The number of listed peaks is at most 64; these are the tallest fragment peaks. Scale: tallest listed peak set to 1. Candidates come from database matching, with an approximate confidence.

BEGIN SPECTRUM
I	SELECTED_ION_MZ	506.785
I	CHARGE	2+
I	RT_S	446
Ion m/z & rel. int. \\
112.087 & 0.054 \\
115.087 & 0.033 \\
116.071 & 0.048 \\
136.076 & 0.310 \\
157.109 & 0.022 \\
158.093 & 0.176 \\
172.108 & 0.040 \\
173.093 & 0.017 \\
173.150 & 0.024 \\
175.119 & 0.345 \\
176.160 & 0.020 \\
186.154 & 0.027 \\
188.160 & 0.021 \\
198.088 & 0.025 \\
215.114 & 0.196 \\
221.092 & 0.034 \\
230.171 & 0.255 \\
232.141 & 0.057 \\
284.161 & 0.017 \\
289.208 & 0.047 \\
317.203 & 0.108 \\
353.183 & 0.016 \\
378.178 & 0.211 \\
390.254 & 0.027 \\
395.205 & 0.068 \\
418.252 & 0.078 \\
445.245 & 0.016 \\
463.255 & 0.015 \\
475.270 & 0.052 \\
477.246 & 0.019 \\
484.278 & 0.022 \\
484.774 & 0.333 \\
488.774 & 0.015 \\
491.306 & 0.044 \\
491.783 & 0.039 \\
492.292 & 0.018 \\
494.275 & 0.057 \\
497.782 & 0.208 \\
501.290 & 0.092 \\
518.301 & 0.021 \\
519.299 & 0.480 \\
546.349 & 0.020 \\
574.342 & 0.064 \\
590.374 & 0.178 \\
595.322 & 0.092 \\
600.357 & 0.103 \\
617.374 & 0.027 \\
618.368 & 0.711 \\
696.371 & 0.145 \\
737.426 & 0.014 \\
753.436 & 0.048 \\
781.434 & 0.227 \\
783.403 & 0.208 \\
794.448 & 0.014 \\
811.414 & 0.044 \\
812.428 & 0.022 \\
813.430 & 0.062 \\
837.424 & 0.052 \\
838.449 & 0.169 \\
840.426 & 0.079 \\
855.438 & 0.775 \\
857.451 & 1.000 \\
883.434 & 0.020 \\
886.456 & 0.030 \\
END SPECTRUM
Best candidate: [+229.1629]-STTVYGR
Assignment confidence: 99%
Modifications: a TMT 6/10/11-plex tag on the N-terminus | Formula: C41[13C]4H74N11[15N]O14 | Calculated mass: 1011.5552 Da | Intensity explained: 58% | Bonds covered: 6 of 6 | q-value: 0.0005 | Neutral mass: 1011.555 Da
Labelled peaks: 112.087 imm. R-NH3; 136.076 imm. Y; 157.109 y1-H2O; 158.093 y1-NH3; 175.119 y1; 215.114 y2-NH3; 221.092 YG internal; 230.171 tag ion; 232.141 y2; 289.208 a1; 317.203 b1; 378.178 y3-NH3; 390.254 a2; 395.205 y3; 418.252 b2; 477.246 y4-NH3; 491.306 a3; 494.275 y4; 497.782 prec-H2O++; 501.290 b3-H2O; 519.299 b3; 590.374 a4; 595.322 y5; 600.357 b4-H2O; 618.368 b4; 696.371 y6; 753.436 a5; 781.434 b5; 838.449 b6

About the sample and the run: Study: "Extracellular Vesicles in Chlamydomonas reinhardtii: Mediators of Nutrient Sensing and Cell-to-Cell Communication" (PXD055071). Sample from Chlamydomonas reinhardtii. Experimental condition: material: extracellular vesicles from culture medium. Protein digestion was performed with trypsin. The measurements used Orbitrap Fusion as the mass spectrometer and HCD for fragmentation.